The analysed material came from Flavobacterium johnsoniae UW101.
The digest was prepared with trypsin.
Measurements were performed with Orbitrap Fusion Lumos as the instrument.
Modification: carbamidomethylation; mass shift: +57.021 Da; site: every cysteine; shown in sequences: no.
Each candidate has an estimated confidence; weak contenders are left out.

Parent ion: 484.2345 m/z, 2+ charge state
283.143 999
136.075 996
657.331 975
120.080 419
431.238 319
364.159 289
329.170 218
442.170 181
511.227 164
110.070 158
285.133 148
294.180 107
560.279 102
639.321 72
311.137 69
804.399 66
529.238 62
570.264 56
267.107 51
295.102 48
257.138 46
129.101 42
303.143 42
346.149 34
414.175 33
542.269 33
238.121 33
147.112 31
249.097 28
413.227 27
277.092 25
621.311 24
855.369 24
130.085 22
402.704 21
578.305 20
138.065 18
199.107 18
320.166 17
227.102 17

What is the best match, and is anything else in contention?
YFPEHFK (very high, 99%)

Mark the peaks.
a2 283.143; Y immonium 136.075; y5 657.331; F immonium 120.080; y3 431.238; internal-PEH 364.159; y5²⁺ 329.170; internal-FPEH 511.227; H immonium 110.070; internal-HF 285.133; y2 294.180; y4 560.279; y5-H2O 639.321; b2 311.137; y6 804.399; internal-EH 267.107; internal-HF-CO 257.138; y1-H2O 129.101; internal-PEH-H2O 346.149; internal-EHF 414.175; y4-H2O 542.269; y1 147.112; internal-EH-H2O 249.097; y3-H2O 413.227; y1-NH3 130.085; y6²⁺ 402.704; internal-PE-CO 199.107; y5-H2O²⁺ 320.166; internal-PE 227.102

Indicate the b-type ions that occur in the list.
b2.